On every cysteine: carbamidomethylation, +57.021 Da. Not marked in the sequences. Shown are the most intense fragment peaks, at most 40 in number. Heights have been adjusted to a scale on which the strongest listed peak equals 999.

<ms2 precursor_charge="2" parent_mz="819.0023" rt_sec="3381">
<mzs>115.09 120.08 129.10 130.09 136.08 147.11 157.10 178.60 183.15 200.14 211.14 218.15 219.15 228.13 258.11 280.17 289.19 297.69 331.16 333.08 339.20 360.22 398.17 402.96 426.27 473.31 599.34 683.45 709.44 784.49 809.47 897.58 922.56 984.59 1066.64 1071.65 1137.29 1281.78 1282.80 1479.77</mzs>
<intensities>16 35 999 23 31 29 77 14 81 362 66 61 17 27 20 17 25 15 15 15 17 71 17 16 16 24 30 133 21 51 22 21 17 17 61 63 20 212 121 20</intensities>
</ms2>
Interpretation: [+43.0058]-IAKPLSSLTPLIAAAK, probability 0.99
Formula: C75H133N19O21
Mass error: -1.4 ppm
Backbone bonds with an ion: 12 of 15
Protein: Serine/threonine-protein kinase PAK 1 (PAK1, Q13153)
Measured neutral mass: 1635.990 Da
Peak identities: 129.10: a1+, 130.09: y1-NH3+, 147.11: y1+, 157.10: b1+, 183.15: int. PL-CO, 200.14: a2+, 211.14: int. PL, 218.15: y2+, 228.13: b2+, 289.19: y3+, 339.20: b3-NH3+, 360.22: y4+, 426.27: int. KPLS, 473.31: y5+, 599.34: int. PLSSLT, 683.45: y7+, 784.49: y8+, 897.58: y9+, 1071.65: y11+, 1281.78: y13+

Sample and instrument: Sample organism: Homo sapiens. The sample: material: lung tissue; clinical group: adjacent non-tumor lung; method: label-free LC-MS/MS, Q Exactive, basic reversed-phase fractionation; fraction: bRPLC fraction 01. The peptides result from digestion with trypsin. Peptide fragmentation: HCD.